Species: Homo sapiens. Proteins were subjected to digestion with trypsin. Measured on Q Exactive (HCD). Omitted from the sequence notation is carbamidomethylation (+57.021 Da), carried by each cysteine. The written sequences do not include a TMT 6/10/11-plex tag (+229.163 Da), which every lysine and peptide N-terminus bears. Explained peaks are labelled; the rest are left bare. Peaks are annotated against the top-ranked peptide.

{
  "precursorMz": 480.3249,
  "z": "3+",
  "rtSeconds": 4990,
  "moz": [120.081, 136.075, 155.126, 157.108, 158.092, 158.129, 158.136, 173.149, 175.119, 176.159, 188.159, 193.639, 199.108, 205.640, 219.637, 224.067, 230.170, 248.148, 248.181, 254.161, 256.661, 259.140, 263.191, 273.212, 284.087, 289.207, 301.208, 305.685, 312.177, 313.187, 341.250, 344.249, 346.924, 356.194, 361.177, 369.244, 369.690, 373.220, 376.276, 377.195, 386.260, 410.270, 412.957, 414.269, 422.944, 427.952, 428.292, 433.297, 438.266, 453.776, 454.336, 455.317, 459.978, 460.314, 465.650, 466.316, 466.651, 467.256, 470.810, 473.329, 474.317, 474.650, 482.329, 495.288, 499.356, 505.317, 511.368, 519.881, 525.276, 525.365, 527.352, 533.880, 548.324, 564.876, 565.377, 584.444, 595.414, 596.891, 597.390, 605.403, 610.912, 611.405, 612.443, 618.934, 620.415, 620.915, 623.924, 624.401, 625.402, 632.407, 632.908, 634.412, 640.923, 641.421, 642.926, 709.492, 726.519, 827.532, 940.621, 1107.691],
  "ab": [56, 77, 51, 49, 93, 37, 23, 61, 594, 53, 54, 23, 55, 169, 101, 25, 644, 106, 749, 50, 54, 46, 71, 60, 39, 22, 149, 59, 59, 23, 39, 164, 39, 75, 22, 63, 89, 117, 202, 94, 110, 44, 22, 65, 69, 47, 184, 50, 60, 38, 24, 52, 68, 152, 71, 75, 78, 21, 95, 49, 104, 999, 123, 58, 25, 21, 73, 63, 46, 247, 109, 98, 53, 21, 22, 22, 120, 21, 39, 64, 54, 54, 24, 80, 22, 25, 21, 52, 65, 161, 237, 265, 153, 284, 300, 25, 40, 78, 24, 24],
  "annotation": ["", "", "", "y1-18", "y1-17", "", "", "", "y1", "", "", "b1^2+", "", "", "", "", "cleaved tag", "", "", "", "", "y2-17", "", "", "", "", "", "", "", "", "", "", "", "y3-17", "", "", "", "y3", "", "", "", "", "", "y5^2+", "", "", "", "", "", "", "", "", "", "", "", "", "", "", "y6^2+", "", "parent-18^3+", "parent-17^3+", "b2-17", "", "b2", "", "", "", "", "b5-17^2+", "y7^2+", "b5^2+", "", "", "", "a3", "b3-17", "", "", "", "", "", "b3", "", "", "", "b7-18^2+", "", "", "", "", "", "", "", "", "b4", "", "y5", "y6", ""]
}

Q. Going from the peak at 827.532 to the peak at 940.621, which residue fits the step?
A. The observed gap, 113.089, agrees with the residue mass of leucine or isoleucine (L/I), 113.084.

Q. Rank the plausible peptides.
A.
1. RILPKPTR (confidence 99%)

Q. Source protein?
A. Small ribosomal subunit protein eS7 (RPS7, P62081), residues 99 to 106.